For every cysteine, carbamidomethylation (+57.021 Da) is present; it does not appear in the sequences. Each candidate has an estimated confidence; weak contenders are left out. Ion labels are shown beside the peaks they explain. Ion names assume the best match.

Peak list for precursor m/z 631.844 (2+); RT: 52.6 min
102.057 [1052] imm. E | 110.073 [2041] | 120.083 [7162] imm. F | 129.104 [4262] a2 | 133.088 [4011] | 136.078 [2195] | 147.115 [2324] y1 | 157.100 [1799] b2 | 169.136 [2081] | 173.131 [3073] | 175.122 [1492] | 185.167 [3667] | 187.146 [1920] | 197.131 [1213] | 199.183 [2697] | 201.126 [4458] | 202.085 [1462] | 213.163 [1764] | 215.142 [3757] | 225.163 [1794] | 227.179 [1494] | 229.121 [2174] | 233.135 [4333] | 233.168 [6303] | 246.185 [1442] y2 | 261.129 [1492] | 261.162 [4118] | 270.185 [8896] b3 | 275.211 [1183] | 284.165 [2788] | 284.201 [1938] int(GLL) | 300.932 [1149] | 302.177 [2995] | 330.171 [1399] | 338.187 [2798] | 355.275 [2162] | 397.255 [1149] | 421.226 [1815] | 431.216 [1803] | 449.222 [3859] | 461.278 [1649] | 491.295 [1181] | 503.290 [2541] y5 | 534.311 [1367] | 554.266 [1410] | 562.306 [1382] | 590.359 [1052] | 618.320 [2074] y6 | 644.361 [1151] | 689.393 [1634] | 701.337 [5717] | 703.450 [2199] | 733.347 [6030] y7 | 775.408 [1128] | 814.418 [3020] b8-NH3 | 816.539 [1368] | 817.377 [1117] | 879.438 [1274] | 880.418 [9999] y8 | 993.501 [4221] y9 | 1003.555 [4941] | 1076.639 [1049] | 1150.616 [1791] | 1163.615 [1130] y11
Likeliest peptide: VGLLFN[Deamidated]DAGEVK, 99%
Formula: C57H91N13O19
Theoretical neutral mass: 1261.6554 Da
Bonds covered: 9 of 11
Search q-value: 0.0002
Protein's organism: Brochothrix thermosphacta
Measured neutral mass: 1261.673 Da

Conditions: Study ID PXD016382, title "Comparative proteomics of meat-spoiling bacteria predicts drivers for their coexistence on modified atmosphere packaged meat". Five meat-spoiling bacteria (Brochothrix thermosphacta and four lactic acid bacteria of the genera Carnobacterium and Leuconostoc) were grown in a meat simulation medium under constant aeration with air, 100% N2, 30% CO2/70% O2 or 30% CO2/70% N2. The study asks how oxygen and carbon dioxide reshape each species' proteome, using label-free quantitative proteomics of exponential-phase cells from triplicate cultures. Experimental condition: material: bacterial cells; medium: meat simulation medium; time: exponential growth phase. Peptides were produced with trypsin as the protease. Acquisition: HCD on Q Exactive HF-X.